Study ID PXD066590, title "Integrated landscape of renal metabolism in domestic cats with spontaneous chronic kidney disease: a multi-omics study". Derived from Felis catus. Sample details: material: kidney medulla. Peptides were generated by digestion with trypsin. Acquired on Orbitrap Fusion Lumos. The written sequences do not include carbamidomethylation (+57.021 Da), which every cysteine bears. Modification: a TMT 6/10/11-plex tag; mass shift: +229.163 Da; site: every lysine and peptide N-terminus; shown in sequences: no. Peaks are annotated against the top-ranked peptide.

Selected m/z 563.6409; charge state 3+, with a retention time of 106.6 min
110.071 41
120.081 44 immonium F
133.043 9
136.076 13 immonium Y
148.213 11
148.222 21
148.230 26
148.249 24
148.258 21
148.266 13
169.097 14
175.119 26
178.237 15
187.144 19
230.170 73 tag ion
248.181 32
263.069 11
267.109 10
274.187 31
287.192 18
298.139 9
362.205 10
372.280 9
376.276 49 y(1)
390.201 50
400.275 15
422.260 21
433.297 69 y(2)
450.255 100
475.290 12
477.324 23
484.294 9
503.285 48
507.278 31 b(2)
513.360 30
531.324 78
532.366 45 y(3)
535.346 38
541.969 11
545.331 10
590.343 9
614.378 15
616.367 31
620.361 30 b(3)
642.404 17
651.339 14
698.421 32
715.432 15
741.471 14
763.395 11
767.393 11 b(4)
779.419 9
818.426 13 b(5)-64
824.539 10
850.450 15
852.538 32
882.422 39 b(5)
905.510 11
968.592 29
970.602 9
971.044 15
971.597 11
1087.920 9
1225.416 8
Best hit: NYIM[Oxidation]DFQVGK - very strong, 99%
Chemical formula: C71[13C]8H123N15[15N]2O21S
Calculated mass: 1687.9009 Da
Precursor error: -0.0 ppm
Probably mixed in: ILDAVVAQEPLHR, 3+, precursor 564.00. Ions: y(1) at 175.119, b(4) at 642.404, b(5) at 741.471, y(6) at 779.419, y(7) at 850.450